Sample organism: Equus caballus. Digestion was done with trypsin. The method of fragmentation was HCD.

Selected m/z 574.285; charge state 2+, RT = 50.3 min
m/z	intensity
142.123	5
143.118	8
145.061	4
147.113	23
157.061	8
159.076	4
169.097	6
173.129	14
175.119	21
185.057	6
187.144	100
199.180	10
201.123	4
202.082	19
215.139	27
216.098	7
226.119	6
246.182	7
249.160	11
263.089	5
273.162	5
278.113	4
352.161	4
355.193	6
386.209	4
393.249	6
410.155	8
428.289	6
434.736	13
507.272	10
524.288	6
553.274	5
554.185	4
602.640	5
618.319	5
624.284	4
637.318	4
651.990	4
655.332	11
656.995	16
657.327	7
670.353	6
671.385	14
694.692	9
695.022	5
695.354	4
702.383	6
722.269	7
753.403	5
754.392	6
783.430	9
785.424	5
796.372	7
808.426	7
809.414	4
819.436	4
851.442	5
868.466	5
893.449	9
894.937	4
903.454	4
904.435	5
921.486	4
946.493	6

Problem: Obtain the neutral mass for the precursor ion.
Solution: 1146.555 Da, obtained as 2 × (m/z − 1.00728).

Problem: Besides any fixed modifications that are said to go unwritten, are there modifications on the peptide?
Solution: No, there is none to report.

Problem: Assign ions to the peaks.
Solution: 147.113 [y(1) +K] | 246.182 [y(2) +V] | 393.249 [y(3) +F] | 524.288 [y(4) +M] | 655.332 [y(5) +M] | 783.430 [y(6) +K] | 946.493 [y(7) +Y] | 202.082 [b(2) +SN] | 624.284 [b(5) +YKM] | 185.057 [b(2)-NH3]

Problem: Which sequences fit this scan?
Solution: SNYKMMFVK
Match confidence: 0.99

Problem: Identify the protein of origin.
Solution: Small acidic protein (C11orf58, A0A9L0S6U3), residues 178 to 186; it is shared, with other genes numbering 2.